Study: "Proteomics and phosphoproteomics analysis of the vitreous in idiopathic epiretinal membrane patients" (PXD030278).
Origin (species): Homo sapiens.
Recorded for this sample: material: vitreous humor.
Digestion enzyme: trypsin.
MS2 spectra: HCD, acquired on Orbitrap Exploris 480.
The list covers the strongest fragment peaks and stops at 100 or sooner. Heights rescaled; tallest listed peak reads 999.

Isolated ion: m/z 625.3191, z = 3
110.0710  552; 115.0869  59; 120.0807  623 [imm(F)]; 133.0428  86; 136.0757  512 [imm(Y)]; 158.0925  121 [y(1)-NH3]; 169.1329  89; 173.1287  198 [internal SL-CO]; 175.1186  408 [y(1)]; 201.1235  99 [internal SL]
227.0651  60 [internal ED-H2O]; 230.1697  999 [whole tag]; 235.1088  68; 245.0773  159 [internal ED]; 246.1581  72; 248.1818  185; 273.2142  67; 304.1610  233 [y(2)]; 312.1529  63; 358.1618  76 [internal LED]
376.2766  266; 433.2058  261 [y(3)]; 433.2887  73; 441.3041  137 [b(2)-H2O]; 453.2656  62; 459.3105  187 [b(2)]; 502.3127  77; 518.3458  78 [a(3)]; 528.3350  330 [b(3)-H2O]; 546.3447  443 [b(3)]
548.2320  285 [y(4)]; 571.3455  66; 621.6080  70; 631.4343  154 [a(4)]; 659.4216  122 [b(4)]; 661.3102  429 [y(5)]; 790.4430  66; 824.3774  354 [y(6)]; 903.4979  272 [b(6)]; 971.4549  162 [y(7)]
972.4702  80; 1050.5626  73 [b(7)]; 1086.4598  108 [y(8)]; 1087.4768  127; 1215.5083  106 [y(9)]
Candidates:
  K[TMT6plex]TSLEDFYLDEER	high
  [TMT6plex]-KTSLEDFYLDEER	very low
Chemical formula: C80[13C]4H129N18[15N]O29
Share of listed intensity explained: 77%
Cleavages seen: 11 of 12
Measured neutral mass: 1872.935 Da